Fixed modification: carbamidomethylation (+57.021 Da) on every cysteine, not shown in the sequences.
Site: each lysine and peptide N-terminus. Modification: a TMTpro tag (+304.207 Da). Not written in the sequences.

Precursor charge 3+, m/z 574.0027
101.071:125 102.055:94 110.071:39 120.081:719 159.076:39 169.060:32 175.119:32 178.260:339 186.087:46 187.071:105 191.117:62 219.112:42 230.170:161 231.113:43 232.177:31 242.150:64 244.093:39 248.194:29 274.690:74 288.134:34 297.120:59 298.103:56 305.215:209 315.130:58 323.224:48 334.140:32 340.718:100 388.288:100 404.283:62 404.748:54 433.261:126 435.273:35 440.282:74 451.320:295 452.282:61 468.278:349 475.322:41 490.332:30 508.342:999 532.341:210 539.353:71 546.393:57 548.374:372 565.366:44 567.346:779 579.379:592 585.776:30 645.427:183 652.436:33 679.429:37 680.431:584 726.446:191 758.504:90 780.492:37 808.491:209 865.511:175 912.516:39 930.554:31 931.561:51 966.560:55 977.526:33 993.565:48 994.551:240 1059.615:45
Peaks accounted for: 101.071 imm(Q), 102.055 imm(E), 120.081 imm(F), 159.076 GE-CO internal, 169.060 GE-H2O internal, 186.087 QG internal, 187.071 GE internal, 191.117 FA-CO internal, 219.112 FA internal, 242.150 LQ internal, 297.120 QGE-H2O internal, 305.215 intact tag, 315.130 QGE internal, 334.140 GEF internal, 440.282 a1, 451.320 y1, 468.278 b1, 490.332 y2-H2O, 508.342 y2, 539.353 a2, 567.346 b2, 579.379 y3, 652.436 a3, 680.431 b3, 726.446 y4, 780.492 a4, 808.491 b4, 865.511 b5, 912.516 y6, 966.560 a6, 977.526 b6-NH3, 994.551 b6
Best candidate: YVLQGEFAGK
Assignment confidence: very high
PTMs: only the fixed ones
Formula: C68[13C]14H128N14[15N]4O21
Calculated mass: 1718.9853 Da
Mass error: +0.6 ppm
Explained intensity: 71%
Bonds covered: 9 of 9
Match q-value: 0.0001
Protein match: Cadherin-5 (Cdh5, P55284)
Location: 80-89
Taxon: Mus musculus
Measured neutral mass: 1718.986 Da
Stretches of unproven order: none

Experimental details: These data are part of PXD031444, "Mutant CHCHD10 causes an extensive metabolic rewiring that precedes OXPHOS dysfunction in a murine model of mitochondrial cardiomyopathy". The origin of the sample is Mus musculus. Sample conditions: material: heart. The proteins were cleaved with trypsin. The spectra come from Orbitrap Fusion Lumos, and fragmentation was by HCD.